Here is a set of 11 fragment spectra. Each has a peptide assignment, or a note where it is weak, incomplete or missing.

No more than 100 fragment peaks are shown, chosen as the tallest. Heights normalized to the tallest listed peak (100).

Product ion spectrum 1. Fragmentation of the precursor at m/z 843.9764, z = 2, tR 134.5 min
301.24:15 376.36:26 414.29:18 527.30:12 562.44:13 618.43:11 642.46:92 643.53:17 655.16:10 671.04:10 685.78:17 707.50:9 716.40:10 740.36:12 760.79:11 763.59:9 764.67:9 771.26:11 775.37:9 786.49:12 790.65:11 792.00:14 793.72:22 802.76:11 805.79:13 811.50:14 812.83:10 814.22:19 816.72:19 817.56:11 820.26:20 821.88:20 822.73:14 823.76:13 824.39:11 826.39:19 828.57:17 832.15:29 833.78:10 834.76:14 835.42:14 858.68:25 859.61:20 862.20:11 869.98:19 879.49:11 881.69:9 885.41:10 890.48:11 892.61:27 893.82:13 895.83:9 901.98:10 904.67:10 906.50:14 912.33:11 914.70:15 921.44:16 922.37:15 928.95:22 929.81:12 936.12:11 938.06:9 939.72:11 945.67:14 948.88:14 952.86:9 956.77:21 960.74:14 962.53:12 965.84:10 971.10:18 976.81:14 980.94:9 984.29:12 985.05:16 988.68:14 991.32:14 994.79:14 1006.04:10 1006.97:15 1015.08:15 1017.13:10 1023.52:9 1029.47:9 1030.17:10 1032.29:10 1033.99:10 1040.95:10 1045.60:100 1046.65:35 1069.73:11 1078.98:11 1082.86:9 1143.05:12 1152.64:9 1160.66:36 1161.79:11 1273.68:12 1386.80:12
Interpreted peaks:
mz,ion
301.24,b1
414.29,b2
618.43,y5
642.46,b4
643.53,b4 iso1
811.50,b6-NH3
828.57,b6
988.68,y9
1045.60,y10
1046.65,y10 iso1
1069.73,b9
1160.66,y11
1161.79,y11 iso1
1273.68,y12
1386.80,y13
Plausible peptides:
  (+229.16)-ALLN(+0.98)GEGAINMVVR [99%]
Mods: a TMT 6/10/11-plex tag on the N-terminus and deamidation on N4; Order not fixed by the main ion series: G7-I9, N10-R14

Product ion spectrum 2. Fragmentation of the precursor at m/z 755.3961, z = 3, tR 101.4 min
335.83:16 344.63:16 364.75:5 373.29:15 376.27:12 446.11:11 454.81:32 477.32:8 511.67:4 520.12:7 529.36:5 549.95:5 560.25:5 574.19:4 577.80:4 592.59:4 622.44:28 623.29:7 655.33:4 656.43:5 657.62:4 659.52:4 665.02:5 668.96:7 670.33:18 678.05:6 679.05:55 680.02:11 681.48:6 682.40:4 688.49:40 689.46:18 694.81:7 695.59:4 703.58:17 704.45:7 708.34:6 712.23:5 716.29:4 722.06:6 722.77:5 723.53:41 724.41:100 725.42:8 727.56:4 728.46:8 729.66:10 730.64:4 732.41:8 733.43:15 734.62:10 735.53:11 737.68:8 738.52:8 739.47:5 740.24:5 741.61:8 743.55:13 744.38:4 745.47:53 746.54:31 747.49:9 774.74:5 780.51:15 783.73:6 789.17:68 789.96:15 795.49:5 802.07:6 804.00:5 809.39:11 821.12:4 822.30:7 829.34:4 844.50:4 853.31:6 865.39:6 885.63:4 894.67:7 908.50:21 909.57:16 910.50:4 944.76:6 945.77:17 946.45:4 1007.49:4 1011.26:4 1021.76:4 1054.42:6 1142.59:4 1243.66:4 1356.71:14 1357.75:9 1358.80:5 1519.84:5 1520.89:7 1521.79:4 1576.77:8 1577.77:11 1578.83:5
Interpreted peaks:
mz,ion
373.29,y5^2
376.27,y1
454.81,y6^2
477.32,y2
622.44,b11^2
668.96,y10^2
679.05,b12^2
688.49,y4
689.46,y4 iso1
724.41,y11-H2O^2
728.46,y5-NH3
733.43,y11^2
745.47,y5
746.54,y5 iso1
789.17,b14^2
908.50,y6
1243.66,b11
1356.71,b12
1357.75,b12 iso1
1519.84,b13
1576.77,b14
Plausible peptides:
  TFLRPSPEDEAIYGPNTK(+229.16) [90%]
Mods: a TMT 6/10/11-plex tag on K18; Order not fixed by the main ion series: T1-P7, D9-A11, P15-N16

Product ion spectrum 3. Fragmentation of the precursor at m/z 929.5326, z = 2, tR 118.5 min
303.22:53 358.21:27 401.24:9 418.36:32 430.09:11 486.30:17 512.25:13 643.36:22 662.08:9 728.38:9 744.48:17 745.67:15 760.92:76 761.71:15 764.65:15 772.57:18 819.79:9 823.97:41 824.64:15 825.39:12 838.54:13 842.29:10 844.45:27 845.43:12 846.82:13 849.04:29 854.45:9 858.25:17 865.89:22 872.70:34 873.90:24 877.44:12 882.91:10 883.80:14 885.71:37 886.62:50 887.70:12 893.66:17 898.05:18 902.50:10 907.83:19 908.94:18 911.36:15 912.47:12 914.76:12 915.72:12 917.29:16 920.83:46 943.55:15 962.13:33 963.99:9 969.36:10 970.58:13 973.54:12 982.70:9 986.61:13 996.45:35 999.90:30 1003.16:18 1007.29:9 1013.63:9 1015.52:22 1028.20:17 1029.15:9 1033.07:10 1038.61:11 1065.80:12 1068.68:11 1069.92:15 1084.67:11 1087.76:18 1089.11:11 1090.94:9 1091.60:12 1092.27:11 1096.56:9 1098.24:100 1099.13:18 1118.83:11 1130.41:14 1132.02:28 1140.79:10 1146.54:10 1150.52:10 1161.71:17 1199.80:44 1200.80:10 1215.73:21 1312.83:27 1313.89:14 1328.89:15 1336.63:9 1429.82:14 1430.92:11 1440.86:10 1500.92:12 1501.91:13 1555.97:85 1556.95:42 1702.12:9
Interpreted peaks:
mz,ion
303.22,y3
358.21,b1
401.24,a2 or y4-NH3
418.36,y4
512.25,b3-H2O
643.36,b4
744.48,b5
772.57,y7
854.45,b6-H2O
872.70,b6
885.71,y8
920.83,precursor-H2O^2
973.54,b7
986.61,y9
1068.68,b8-H2O
1199.80,b9
1200.80,b9 iso1
1215.73,y11
1312.83,b10
1313.89,b10 iso1
1328.89,y12
1429.82,y13
1430.92,y13 iso1
1440.86,b11
1500.92,y14
1501.91,y14 iso1
1555.97,b12
1556.95,b12 iso1
Plausible peptides:
  (+229.16)-QATLTQTLLIQN(+0.98)GAR [99%]
Mods: a TMT 6/10/11-plex tag on the N-terminus and deamidation on N12; Order not fixed by the main ion series: G13-R15

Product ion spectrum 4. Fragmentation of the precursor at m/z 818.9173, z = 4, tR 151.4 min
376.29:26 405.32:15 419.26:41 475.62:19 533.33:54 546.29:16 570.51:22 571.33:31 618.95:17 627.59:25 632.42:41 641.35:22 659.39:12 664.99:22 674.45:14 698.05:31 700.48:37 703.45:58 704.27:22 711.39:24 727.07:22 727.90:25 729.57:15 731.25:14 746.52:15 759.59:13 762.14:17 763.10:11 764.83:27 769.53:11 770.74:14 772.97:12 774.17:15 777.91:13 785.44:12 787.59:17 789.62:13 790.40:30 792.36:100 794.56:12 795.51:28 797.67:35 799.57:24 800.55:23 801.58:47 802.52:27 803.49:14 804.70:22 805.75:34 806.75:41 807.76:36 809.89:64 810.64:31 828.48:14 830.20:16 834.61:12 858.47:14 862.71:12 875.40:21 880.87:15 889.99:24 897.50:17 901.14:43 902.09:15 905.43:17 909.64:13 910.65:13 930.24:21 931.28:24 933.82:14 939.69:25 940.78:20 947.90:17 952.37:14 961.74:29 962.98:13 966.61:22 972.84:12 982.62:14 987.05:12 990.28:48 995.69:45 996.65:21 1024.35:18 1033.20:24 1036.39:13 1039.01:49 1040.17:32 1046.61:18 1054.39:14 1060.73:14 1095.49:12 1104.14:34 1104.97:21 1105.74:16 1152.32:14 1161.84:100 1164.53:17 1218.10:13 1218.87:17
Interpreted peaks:
mz,ion
419.26,b5^2
533.33,b7^2
546.29,y4
571.33,b3
698.05,b10^2
700.48,b4
703.45,b14^3
762.14,b11^2
790.40,y6
875.40,y12^2
901.14,y20^3
905.43,y7
939.69,y13^2
990.28,b21^3
1036.39,y8
1060.73,y15^2
1104.14,y16^2
1161.84,y17^2
1164.53,y9
1218.10,y18^2
Plausible peptides:
  (+229.16)-LVEEHLDSEIQK(+229.16)LDQMDEDELER selected as M+1 [99%]
Mods: a TMT 6/10/11-plex tag on the N-terminus and a TMT 6/10/11-plex tag on K12; Order not fixed by the main ion series: L1-E3, E9-I10, K12-D14, E18-D19, E20-L21, E22-R23

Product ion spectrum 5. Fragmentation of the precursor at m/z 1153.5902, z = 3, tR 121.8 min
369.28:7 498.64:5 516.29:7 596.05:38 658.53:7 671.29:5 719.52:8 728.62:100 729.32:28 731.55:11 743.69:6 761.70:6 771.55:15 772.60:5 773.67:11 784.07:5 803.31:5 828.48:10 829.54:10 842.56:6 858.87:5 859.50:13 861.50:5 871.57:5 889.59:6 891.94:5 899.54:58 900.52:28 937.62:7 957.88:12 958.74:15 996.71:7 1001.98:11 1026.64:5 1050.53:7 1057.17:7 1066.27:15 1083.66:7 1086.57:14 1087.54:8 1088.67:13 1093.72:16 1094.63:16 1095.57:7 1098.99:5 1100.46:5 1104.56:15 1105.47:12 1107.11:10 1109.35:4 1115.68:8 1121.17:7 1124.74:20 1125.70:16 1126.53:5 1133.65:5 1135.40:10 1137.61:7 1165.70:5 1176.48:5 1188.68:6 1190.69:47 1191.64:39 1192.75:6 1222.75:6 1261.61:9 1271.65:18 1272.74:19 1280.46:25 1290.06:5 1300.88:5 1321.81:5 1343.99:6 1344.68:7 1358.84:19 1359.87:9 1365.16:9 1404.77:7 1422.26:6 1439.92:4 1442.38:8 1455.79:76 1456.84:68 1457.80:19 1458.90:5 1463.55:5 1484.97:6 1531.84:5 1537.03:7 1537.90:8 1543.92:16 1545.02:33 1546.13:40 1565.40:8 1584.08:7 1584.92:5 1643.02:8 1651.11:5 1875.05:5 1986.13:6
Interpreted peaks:
mz,ion
369.28,y3
516.29,y4
596.05,y10^2
658.53,b5
728.62,y13^2
731.55,y6
771.55,b6
772.60,b6 iso1
828.48,b7
842.56,y7-NH3
859.50,y7
899.54,b8
900.52,b8 iso1
957.88,y17^2
1001.98,b19^2 or y18^2
1050.53,b20^2
1093.72,y9
1124.74,b11
1125.70,b11 iso1
1190.69,y10
1191.64,y10 iso1
1261.61,y11
1280.46,y24^2
1358.84,y12
1359.87,y12 iso1
1439.92,b14-NH3
1455.79,y13
1543.92,b15
1545.02,b29^2
1565.40,y31^2
1875.05,b18
Plausible peptides:
  (+229.16)-VGGTNLGAPGAFGQSPFSQPPAPPHQNTFPPR selected as M+1 [55%]
  (+229.16)-VGGTNLGAPGAFGQSPFSQ(+0.98)PPAPPHQNTFPPR [25%]
  (+229.16)-VGGTNLGAPGAFGQ(+0.98)SPFSQPPAPPHQNTFPPR [5%]

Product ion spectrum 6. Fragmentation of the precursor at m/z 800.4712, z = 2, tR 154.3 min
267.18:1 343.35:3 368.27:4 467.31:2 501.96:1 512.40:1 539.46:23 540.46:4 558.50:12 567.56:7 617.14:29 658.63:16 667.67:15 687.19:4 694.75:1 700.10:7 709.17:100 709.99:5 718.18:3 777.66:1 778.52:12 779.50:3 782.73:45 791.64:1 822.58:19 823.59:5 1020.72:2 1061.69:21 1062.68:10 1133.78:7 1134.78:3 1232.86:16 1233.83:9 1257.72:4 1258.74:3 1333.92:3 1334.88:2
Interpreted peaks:
mz,ion
267.18,y2
343.35,b1
368.27,y3
467.31,y4
539.46,b3
540.46,b3 iso1
778.52,y7
779.50,y7 iso1
822.58,b5
823.59,b5 iso1
1020.72,b7
1061.69,y9
1062.68,y9 iso1
1133.78,b8
1134.78,b8 iso1
1232.86,b9
1233.83,b9 iso1
1257.72,y11
1258.74,y11 iso1
1333.92,b10
1334.88,b10 iso1
Plausible peptides:
  (+229.16)-LPVPWPTLVTTF [99%]
Mods: a TMT 6/10/11-plex tag on the N-terminus; Order not fixed by the main ion series: P2-V3, P4-W5, P6-T7, T11-F12

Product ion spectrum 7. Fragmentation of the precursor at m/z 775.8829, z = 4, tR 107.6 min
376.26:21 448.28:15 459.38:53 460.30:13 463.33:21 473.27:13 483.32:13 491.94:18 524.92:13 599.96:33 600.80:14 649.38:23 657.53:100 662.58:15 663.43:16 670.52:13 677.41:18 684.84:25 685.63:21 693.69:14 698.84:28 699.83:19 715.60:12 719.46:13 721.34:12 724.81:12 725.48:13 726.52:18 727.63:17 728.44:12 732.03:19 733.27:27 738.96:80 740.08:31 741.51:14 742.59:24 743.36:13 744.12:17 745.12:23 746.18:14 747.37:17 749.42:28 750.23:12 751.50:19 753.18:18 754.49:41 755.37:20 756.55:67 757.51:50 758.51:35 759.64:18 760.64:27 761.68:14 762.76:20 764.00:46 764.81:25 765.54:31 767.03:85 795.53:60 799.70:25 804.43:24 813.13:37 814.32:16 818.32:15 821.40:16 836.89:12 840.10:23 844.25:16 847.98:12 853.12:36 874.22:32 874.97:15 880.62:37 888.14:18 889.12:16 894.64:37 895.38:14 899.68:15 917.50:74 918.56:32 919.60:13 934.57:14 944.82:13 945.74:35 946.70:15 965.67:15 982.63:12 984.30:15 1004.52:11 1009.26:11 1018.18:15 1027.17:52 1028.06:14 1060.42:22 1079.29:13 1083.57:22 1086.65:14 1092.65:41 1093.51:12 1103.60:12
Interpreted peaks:
mz,ion
376.26,y1
459.38,y6^2
463.33,y2
599.96,b9^2
657.53,b4 or b10^2
738.96,b11^2
756.55,y11^2
795.53,b12^2
813.13,y12^2
853.12,b13^2
894.64,y13^2
917.50,y6
918.56,y6 iso1
945.74,b15^2
982.63,b7
1027.17,b16^2
1083.57,b8 or b17-H2O^2
1092.65,b17^2
1103.60,y17^2
Plausible peptides:
  (+229.16)-LSVQTHSTDDYIN(+0.98)ANYMPGYHSK(+229.16) [95%]
Mods: a TMT 6/10/11-plex tag on the N-terminus, deamidation on N13 and a TMT 6/10/11-plex tag on K23; Order not fixed by the main ion series: L1-H6, T8-D9, A14-N15, P18-H21

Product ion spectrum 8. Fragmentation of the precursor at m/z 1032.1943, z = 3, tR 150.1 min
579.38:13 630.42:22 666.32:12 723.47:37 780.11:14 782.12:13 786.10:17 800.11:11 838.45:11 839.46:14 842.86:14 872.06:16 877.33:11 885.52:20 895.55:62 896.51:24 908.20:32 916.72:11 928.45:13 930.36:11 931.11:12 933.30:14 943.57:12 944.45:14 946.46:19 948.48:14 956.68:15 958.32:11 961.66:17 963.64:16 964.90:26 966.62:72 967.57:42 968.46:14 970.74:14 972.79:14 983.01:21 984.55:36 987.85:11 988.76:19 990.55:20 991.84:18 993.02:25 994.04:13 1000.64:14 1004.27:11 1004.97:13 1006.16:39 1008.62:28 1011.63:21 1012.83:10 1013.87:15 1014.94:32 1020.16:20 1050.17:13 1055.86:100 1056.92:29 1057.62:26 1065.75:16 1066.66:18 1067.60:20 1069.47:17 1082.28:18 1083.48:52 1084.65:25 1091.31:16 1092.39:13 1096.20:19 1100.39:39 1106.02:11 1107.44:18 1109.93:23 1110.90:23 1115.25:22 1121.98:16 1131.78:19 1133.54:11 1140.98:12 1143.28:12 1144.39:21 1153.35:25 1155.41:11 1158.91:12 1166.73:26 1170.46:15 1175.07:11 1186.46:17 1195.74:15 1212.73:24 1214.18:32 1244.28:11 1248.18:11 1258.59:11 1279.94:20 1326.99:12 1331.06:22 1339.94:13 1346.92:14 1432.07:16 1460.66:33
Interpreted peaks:
mz,ion
723.47,b11^2
780.11,b12^2
916.72,b14^2
961.66,y9
1083.48,y20^2
1131.78,y11
1346.92,b22^2
1432.07,b24^2
1460.66,b25^2
Plausible peptides:
  (+229.16)-LQGTHYSVQSDIWSMGLSLVEMAVGR selected as M+1 [35%]
  (+229.16)-LQ(+0.98)GTHYSVQSDIWSMGLSLVEMAVGR [20%]

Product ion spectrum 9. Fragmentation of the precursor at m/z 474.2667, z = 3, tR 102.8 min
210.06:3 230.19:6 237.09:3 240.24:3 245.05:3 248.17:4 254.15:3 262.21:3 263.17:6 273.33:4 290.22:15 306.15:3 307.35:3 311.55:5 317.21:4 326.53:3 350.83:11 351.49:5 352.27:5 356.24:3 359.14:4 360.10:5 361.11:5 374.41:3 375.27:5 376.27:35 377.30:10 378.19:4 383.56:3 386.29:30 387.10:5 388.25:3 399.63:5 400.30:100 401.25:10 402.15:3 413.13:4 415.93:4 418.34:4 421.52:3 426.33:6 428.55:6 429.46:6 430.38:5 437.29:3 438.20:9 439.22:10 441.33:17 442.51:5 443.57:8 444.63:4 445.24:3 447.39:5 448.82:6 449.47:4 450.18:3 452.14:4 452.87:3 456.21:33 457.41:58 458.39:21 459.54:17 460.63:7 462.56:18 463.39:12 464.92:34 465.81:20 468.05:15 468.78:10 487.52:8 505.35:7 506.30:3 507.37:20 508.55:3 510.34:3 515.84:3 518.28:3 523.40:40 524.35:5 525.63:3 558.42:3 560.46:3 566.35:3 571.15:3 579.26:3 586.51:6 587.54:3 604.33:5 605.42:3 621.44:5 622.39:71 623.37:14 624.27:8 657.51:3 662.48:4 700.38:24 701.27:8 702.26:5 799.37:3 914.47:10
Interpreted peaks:
mz,ion
317.21,a1
350.83,b4^2
376.27,y1
377.30,y1 iso1
400.30,b5^2
441.33,b2-NH3
442.51,b2-NH3 iso1
507.37,y2
508.55,y2 iso1
523.40,b7^2
604.33,y3-H2O
622.39,y3
623.37,y3 iso1
700.38,b4
701.27,b4 iso1
914.47,b6
Plausible peptides:
  (+229.16)-N(+0.98)LQNVDMK(+229.16) [85%]
  (+229.16)-NLQ(+0.98)NVDMK(+229.16) [10%]
Mods: a TMT 6/10/11-plex tag on the N-terminus, deamidation on N1 and a TMT 6/10/11-plex tag on K8; Order not fixed by the main ion series: N1-N4

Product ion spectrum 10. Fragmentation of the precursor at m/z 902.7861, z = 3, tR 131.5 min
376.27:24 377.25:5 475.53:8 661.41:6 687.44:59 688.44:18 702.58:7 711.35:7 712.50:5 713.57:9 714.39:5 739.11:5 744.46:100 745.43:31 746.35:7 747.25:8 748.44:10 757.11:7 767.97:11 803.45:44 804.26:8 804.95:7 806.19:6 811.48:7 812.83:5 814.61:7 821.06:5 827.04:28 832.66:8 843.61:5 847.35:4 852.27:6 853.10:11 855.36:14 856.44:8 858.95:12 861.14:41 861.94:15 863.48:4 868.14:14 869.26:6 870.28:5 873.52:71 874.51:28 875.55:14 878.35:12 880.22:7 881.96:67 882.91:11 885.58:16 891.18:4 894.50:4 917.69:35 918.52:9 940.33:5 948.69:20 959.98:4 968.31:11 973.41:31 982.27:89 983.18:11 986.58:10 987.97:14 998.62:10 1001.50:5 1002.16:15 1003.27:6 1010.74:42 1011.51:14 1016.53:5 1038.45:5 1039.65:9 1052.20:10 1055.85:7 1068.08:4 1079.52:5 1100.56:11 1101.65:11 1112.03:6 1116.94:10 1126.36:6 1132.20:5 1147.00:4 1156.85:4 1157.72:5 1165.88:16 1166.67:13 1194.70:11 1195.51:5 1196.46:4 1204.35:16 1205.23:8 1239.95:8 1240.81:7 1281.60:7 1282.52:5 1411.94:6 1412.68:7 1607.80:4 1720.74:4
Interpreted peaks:
mz,ion
376.27,y1
377.25,y1 iso1
687.44,y4
688.44,y4 iso1
713.57,y11^2
744.46,y5
745.43,y5 iso1
747.25,b14^2
757.11,y12^2
803.45,y20^3
811.48,b8
814.61,y13^2
827.04,y21^3
861.14,b16^2
873.52,y6
874.51,y6 iso1
917.69,b17^2
948.69,y15^2
982.27,b18^2
986.58,y7
1001.50,b19-H2O^2
1010.74,b19^2
1079.52,b10
1100.56,y8
1112.03,y18^2
1116.94,b21^2
1165.88,b22^2
1194.70,b11
1195.51,b11 iso1
1204.35,y20^2
1281.60,b12
1282.52,b12 iso1
1720.74,b16
Plausible peptides:
  VEAPSLDVHMDSPDINIEGPDVK(+229.16) [99%]
Mods: a TMT 6/10/11-plex tag on K23; Order not fixed by the main ion series: V1-E2, P4-S5, L6-V8, H9-M10, P13-D14, P20-D21

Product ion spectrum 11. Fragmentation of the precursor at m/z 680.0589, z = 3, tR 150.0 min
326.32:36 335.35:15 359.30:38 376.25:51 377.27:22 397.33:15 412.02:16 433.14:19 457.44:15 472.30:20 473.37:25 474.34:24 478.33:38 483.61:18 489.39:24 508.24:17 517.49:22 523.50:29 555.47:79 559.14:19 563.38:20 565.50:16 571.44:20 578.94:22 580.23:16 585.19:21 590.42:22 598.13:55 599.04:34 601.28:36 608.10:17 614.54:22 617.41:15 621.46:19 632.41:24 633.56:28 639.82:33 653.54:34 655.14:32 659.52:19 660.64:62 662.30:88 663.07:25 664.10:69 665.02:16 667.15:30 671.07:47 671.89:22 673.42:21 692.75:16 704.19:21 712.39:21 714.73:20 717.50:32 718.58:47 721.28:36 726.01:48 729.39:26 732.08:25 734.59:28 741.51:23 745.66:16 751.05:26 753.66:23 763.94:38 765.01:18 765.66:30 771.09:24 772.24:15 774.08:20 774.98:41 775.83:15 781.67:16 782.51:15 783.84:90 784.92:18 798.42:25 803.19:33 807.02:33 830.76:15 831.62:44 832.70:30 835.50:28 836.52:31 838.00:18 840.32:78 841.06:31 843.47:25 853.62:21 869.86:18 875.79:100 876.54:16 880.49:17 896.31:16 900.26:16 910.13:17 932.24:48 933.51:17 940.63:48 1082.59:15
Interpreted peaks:
mz,ion
359.30,y3
472.30,y4
478.33,y8^2
563.38,y10^2
601.28,y5
655.14,b10^2
729.39,y6
783.84,b12^2
840.32,b13^2
875.79,b14^2
932.24,b15^2
1082.59,b8
Plausible peptides:
  (+229.16)-ADVYSFGIILQEIALR selected as M+1 [75%]

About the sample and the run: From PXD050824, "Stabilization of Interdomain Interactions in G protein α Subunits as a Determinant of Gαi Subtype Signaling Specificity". Source species: Homo sapiens. The digestion used trypsin. The mass spectrometer used was Orbitrap Fusion, with CID as the fragmentation method. Fragment masses are of low resolution, good to about 0.5 m/z.